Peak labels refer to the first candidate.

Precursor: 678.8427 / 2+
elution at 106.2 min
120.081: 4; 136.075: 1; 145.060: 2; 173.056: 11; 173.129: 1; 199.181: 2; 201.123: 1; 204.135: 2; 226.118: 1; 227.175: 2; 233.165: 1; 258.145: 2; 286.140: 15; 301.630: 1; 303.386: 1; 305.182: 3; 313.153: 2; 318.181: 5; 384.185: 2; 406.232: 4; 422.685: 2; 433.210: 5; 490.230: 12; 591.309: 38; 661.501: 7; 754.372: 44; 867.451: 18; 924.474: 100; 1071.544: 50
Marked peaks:
ion	m/z
y9	924.47
y10	1071.54
y7	754.37
y6	591.31
y8	867.45
b2	286.14
b4	490.23
b1	173.06
b3	433.21
int. IFG	318.18
immonium F	120.08
y4	406.23
y3	305.18
a1	145.06
a2	258.15
y2	204.14
immonium Y	136.08
Candidate: [Carbamyl]-EIFGLYGQTTGK (prob. 90%)
Mods: carbamylation on the N-terminus | Calculated monoisotopic mass: 1355.6721 Da | Mass error: -0.9 ppm | Share of listed intensity explained: 93% | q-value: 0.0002 | Neutral mass: 1355.671 Da

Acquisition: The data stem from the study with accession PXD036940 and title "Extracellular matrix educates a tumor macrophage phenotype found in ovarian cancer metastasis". The sample was sourced from Homo sapiens. The study asks whether the tumor extracellular matrix directly educates tumor-associated macrophage phenotypes in ovarian cancer omental metastasis. Patient metastatic tissues were decellularized, and their ECM composition was profiled by ECM-focused proteomics; these profiles were grouped into ECM composition groups and related to disease score and immune cell counts. Monocytes were then cultured on the decellularized tissues. Sample details: clinical group: ovarian cancer metastasis; extract: ECM enrichment, urea solubilization, trypsin digest. The protein sample was treated with trypsin for digestion. The instrument used was Q Exactive.